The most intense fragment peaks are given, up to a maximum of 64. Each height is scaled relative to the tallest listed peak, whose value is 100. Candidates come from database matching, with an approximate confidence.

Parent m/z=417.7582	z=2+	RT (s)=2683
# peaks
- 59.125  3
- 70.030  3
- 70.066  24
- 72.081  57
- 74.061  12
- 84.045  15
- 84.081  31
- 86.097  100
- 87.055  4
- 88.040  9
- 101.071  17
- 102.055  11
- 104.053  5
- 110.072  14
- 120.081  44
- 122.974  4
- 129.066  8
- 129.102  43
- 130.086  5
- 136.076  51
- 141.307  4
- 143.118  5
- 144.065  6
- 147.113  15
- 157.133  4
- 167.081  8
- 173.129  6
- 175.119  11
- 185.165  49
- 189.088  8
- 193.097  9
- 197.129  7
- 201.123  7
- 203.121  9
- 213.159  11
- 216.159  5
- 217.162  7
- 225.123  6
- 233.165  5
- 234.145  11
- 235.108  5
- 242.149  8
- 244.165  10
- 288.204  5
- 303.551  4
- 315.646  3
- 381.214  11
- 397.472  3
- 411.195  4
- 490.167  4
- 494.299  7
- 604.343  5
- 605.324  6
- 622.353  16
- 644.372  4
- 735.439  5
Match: VLQIFSK (prob. 99%)
Modified residues: none
Explained intensity: 61%
Bonds covered: 6 of 6
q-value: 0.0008
Protein match: non-specific serine/threonine protein kinase (MAPKAPK2, F1MCX5)
Residues: 87-93
Protein's organism: Bos taurus
Precursor neutral mass: 833.502 Da
Fragment assignments:
147.113 y1
234.145 y2
381.214 y3
494.299 y4
622.353 y5
735.439 y6
213.159 b2
129.102 y1-H2O
130.086 y1-NH3
604.343 y5-H2O
605.324 y5-NH3
185.165 a2
235.108 int(FS)
242.149 int(LQ)
72.081 immonium V
84.045 immonium Q-NH3
84.081 immonium K-NH3
86.097 immonium L/I
101.071 immonium Q
120.081 immonium F

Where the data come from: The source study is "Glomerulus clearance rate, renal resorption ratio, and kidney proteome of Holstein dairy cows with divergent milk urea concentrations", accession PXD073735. Organism of origin: Bos taurus. Conditions of this sample: strain: German Holstein; material: kidney cortex and medulla; medium: total mixed ration, 15% crude protein. The protease used was trypsin. The measurements were made on Q Exactive HF.